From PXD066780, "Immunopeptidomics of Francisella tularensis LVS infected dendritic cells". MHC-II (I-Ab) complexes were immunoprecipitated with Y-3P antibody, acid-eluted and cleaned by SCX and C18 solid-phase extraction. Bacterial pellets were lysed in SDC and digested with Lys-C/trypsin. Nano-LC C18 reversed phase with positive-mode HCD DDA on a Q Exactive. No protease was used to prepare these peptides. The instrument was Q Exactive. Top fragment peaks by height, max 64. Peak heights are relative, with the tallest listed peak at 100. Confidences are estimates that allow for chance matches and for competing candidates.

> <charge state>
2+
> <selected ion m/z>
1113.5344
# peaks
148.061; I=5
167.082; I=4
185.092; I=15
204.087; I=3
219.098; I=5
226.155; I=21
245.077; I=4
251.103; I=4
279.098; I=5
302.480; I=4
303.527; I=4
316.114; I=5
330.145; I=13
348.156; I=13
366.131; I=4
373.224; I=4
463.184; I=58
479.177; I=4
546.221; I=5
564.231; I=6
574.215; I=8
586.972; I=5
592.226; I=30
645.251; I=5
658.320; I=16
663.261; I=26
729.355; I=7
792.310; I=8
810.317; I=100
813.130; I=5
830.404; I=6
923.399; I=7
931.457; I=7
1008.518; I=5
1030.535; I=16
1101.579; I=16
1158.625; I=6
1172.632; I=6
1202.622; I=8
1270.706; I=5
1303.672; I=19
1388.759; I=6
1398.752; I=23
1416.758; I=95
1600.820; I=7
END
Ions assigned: {"y1+": 148.061, "y2+": 219.098, "y7+": 810.317, "y8+": 923.399, "b3+": 373.224, "b8+": 931.457, "b9+": 1030.535, "b10+": 1101.579, "b11+": 1202.622, "b12+": 1303.672, "b13+": 1416.758, "b15+": 1600.820, "y7-H2O+": 792.310, "b13-H2O+": 1398.752, "a13+": 1388.759, "int PS-H2O": 167.082, "int PS": 185.092, "int PK": 226.155, "int DE": 245.077, "int SY": 251.103, "int YD": 279.098, "int DEA": 316.114, "int PSY-H2O": 330.145, "int PSY": 348.156, "int SYD": 366.131, "int PSYD": 463.184, "int YDEA": 479.177, "int PSYDE": 592.226, "int PPSYNV": 658.320, "int PSYDEA": 663.261}
Candidates:
#1 FPKPPSYNVATTLPSYDEAE, near certain
Elemental formula: C102H148N22O34
Matched intensity: 87%
Cleavages seen: 10 of 19
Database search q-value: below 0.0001
Source protein: NEDD4 family-interacting protein 1 (Ndfip1, Q8R0W6)
Organism: Mus musculus
Measured neutral mass: 2225.054 Da